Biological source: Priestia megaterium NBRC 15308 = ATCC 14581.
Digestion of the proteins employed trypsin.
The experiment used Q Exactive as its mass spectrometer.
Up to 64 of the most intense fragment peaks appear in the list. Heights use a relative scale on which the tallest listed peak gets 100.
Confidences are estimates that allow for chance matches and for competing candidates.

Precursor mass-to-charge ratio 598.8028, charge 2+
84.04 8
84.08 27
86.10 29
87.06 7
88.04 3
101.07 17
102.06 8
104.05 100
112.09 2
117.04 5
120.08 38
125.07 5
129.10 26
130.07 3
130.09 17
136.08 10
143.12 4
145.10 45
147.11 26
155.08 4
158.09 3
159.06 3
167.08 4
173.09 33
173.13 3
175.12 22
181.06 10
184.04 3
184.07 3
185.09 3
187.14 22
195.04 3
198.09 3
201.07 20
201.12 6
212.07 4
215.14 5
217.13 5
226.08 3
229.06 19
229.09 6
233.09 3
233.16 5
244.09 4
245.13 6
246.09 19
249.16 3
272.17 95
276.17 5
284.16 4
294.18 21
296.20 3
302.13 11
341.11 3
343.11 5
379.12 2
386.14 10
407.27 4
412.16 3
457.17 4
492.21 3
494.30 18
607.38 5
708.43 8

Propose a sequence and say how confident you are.
MNNETLSLFK (0.99)

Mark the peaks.
| m/z | ion |
|---|---|
| 84.04 | imm E-H2O |
| 84.08 | imm K-NH3 |
| 86.10 | imm L/I |
| 87.06 | imm N |
| 102.06 | imm E |
| 104.05 | imm M |
| 120.08 | imm F |
| 129.10 | y1-H2O |
| 130.09 | y1-NH3 |
| 147.11 | y1 |
| 229.06 | b2-NH3 |
| 246.09 | b2 |
| 276.17 | y2-H2O |
| 294.18 | y2 |
| 343.11 | b3-NH3 |
| 407.27 | y3 |
| 494.30 | y4 |
| 607.38 | y5 |
| 708.43 | y6 |